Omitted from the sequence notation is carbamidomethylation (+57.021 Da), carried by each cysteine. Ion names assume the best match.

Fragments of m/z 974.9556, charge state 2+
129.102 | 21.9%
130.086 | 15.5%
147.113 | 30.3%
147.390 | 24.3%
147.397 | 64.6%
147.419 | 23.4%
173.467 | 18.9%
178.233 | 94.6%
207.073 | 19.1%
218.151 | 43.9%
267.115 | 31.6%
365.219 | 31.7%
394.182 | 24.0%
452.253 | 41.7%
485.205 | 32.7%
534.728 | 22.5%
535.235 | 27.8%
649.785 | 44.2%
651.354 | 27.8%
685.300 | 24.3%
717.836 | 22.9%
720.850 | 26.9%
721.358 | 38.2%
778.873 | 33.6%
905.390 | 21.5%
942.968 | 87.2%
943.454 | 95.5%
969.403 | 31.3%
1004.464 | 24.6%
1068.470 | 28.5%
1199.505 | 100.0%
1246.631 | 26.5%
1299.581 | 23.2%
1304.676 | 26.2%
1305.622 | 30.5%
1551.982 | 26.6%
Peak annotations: 147.113 is y1, 218.151 is y2, 365.219 is y3, 452.253 is y4, 651.354 is y6, 1246.631 is y11, 720.850 is y13++, 394.182 is b3, 969.403 is b8, 485.205 is b8++, 1068.470 is b9, 534.728 is b9++, 1199.505 is b10, 649.785 is b11++, 685.300 is b12++, 129.102 is y1-H2O, 130.086 is y1-NH3, 905.390 is b8-CH4SO, 1004.464 is b9-CH4SO, 267.115 is a2, 721.358 is y13++ iso1
Proposed sequence: M[Oxidation]FVDHGHEVMVAQSFAK
Probability: 0.99
Close rivals: none
Calculated mass: 1947.8971 Da
Precursor mass error: -0.3 ppm
Explained intensity: 53%
Bonds covered: 12 of 16

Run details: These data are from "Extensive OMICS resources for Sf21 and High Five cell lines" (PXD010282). The study covers Spodoptera frugiperda and Trichoplusia ni. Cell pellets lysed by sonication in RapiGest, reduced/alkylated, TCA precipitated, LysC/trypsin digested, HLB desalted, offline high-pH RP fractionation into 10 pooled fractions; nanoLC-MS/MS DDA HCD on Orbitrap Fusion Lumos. Sample details: strain: High Five; material: cells; extract: tryptic peptides, high pH reversed-phase prefractionated; method: MaxQuant Andromeda peak list, HCD FTMS. Proteins were digested with trypsin. Peaks come from MaxQuant's processed lists, in which most multiply charged fragments are given as 1+.